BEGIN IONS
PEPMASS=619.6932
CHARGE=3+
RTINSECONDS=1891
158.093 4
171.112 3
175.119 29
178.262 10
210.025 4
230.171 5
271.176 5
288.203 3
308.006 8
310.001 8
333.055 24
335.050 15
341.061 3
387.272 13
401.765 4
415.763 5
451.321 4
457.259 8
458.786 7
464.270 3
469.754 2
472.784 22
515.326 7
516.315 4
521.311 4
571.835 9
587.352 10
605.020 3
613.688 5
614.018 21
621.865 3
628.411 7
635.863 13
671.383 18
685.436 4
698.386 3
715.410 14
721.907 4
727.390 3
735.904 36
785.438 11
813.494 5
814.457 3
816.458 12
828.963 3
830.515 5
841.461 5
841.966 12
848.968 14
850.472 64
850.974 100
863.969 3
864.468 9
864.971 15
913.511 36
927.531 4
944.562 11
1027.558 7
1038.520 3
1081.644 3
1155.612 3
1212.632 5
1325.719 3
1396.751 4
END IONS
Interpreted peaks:
158.093,y1-NH3
171.112,internal LG
175.119,y1
271.176,y2-NH3
288.203,y2
387.272,y3
415.763,b5^2
457.259,y8^2
464.270,b6-NH3^2
472.784,b6^2
515.326,b2-NH3
516.315,y4
521.311,b7^2
571.835,b8^2
587.352,y5
613.688,prec-H2O^3
614.018,prec-NH3^3
628.411,b3-NH3
635.863,b9^2
671.383,b10^2
685.436,b4-NH3
698.386,y6-NH3
715.410,y6
727.390,b11-NH3^2
735.904,b11^2
785.438,b12^2
813.494,b5-NH3
816.458,y7
830.515,b5
913.511,y8
927.531,b6-NH3
944.562,b6
1027.558,y9
1155.612,y10
1212.632,y11
1325.719,y12
1396.751,y13
Leading candidate: [TMTpro]-RALGQNPTQAEVLR
Est. probability: 99%
Elemental formula: C73[13C]7H138N24[15N]2O24 | Calculated mass: 1856.0553 Da | Share of listed intensity explained: 52% | Bonds covered: 13 of 13 | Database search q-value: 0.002 | Taxon: Mus musculus | Order taken from the database: none

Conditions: Organism of origin: Mus musculus. Sample details: material: heart. Protease for the digest: trypsin. Note that the data were acquired on Orbitrap Fusion Lumos with HCD fragmentation.